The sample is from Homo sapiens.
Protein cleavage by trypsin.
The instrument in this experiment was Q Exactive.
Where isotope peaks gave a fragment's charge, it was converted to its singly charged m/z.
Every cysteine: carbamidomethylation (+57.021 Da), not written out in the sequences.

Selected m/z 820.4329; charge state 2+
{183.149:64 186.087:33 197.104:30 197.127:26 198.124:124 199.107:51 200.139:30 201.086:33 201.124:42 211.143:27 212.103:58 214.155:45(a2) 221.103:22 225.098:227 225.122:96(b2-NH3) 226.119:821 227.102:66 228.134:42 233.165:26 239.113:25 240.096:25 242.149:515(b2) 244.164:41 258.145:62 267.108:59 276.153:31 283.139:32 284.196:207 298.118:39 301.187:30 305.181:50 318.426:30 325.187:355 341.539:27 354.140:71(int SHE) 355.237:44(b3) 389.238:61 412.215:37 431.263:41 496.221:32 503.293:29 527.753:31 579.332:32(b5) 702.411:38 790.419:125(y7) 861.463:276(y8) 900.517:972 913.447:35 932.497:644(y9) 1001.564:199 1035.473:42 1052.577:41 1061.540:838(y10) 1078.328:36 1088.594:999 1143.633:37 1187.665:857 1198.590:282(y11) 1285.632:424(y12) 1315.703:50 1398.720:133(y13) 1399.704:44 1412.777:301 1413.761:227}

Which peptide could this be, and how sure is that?
LQISHEAAACITGLR
Estimated probability: 0.99
Alternative assignments: n/a

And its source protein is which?
ATP-dependent RNA helicase A (DHX9, Q08211), residues 1090 to 1104.